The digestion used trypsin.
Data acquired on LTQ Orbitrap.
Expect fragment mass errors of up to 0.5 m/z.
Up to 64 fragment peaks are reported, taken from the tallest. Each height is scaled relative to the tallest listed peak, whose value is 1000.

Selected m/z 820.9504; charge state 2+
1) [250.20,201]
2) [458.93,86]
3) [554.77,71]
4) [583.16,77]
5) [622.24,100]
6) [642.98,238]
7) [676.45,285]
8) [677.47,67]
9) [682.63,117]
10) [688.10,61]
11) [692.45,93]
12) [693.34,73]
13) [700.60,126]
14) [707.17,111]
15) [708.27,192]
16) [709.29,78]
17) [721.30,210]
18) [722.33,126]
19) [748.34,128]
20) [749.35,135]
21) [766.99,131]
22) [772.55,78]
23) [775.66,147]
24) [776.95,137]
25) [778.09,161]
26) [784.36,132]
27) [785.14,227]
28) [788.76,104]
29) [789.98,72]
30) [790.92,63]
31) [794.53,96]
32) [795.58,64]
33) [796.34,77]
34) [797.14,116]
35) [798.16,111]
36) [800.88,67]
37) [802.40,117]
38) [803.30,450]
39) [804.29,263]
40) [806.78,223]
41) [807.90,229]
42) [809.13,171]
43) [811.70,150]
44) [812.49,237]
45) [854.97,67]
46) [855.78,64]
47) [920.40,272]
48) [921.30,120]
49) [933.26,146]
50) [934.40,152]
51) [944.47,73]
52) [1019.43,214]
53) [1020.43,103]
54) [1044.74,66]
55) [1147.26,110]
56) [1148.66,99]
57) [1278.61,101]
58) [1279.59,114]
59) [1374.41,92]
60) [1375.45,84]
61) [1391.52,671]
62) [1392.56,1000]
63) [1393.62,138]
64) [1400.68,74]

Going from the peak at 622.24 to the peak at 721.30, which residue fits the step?
Observed difference: 99.06. Matching residue: valine (V). Residue mass: 99.07.

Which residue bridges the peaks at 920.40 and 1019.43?
The spacing comes out at 99.03. That corresponds to valine (V), residue mass 99.07.

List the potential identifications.
IQDHQVVINC(+57.02)AIPK(+6.02)
Confidence: 99%

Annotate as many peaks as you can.
250.20 -> y2, 622.24 -> b5, 642.98 -> y11^2+, 700.60 -> y12^2+, 708.27 -> y6, 709.29 -> y6 iso1, 721.30 -> b6, 722.33 -> b6 iso1, 802.40 -> b7-H2O, 803.30 -> b7-NH3, 804.29 -> b7-NH3 iso1, 811.70 -> p-H2O^2+, 920.40 -> y8, 921.30 -> y8 iso1, 933.26 -> b8, 1019.43 -> y9, 1020.43 -> y9 iso1, 1278.61 -> b11, 1391.52 -> b12